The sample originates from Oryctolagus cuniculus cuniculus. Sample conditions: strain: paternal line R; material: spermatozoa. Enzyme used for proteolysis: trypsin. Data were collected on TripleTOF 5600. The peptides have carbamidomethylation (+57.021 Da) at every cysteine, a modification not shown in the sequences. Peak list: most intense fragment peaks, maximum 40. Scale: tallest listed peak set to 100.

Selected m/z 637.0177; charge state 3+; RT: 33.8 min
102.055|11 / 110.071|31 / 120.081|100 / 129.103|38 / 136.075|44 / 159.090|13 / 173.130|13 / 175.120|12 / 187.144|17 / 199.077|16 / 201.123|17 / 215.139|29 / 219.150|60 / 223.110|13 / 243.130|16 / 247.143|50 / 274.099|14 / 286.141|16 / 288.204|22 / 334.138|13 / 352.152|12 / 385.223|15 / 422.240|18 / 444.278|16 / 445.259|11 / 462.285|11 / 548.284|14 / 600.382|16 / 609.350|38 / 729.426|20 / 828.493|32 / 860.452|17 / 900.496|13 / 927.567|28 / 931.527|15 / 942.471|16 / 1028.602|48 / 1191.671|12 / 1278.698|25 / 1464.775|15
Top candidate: VFVVGESYTVVERPSLK [0.99]
PTMs: none; Matched intensity: 63%; Cleavages seen: 10 of 16; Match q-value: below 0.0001; Organism: Oryctolagus cuniculus
Annotated peaks:
102.055|11 [imm E] / 110.071|31 [unassigned] / 120.081|100 [imm F] / 129.103|38 [y1-H2O] / 136.075|44 [imm Y] / 159.090|13 [unassigned] / 173.130|13 [internal-TV-CO] / 175.120|12 [unassigned] / 187.144|17 [unassigned] / 199.077|16 [unassigned] / 201.123|17 [internal-TV] / 215.139|29 [unassigned] / 219.150|60 [a2] / 223.110|13 [unassigned] / 243.130|16 [unassigned] / 247.143|50 [b2] / 274.099|14 [unassigned] / 286.141|16 [internal-VGE] / 288.204|22 [unassigned] / 334.138|13 [internal-SYT-H2O] / 352.152|12 [internal-SYT] / 385.223|15 [unassigned] / 422.240|18 [unassigned] / 444.278|16 [y4] / 445.259|11 [unassigned] / 462.285|11 [unassigned] / 548.284|14 [unassigned] / 600.382|16 [y5] / 609.350|38 [unassigned] / 729.426|20 [y6] / 828.493|32 [y7] / 860.452|17 [unassigned] / 900.496|13 [unassigned] / 927.567|28 [y8] / 931.527|15 [unassigned] / 942.471|16 [unassigned] / 1028.602|48 [y9] / 1191.671|12 [y10] / 1278.698|25 [y11] / 1464.775|15 [y13]